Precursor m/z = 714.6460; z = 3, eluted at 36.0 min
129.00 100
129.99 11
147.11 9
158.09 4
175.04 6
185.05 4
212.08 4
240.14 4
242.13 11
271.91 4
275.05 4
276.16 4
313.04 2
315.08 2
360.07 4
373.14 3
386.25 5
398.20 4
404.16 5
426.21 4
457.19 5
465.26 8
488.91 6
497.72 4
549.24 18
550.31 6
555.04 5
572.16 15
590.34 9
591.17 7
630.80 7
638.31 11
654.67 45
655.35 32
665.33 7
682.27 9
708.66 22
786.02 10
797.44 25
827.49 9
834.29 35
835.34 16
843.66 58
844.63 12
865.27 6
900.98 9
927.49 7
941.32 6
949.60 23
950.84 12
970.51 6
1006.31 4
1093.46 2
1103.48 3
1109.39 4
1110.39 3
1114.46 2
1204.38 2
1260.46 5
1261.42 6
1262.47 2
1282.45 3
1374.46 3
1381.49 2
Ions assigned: 175.04 is y(1)+, 360.07 is b(7)++, 457.19 is b(5)+, 549.24 is y(5)+, 550.31 is y(5)+ 13C, 572.16 is b(6)+, 654.67 is y(12)++, 682.27 is b(13)++, 708.66 is p-H2O+++, 786.02 is y(14)++, 797.44 is b(15)++, 834.29 is b(8)+, 835.34 is b(8)+ 13C, 843.66 is y(15)++, 900.98 is y(16)++, 927.49 is b(17)++
Best match: GGARDDFDSGNRDDDFLGGR
Match confidence: high, 90%
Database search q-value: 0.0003; Protein match: Eukaryotic translation initiation factor 4H (eif4h.S, Q6PAA5); Position in protein: 146-165; Protein's organism: Xenopus laevis; Neutral mass: 2140.916 Da

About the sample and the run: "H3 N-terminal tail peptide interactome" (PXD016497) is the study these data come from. Origin (species): Xenopus laevis. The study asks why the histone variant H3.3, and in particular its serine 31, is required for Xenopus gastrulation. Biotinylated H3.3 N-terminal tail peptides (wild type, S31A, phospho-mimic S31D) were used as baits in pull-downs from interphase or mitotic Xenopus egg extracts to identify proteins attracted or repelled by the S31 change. Sample conditions: material: egg extract; extract: biotinylated H3.3 N-terminal tail peptide pull-down, streptavidin beads. The digesting enzyme was trypsin. Measured on Orbitrap Fusion (HCD). Low-resolution MS/MS; allow 0.5 m/z on fragment masses.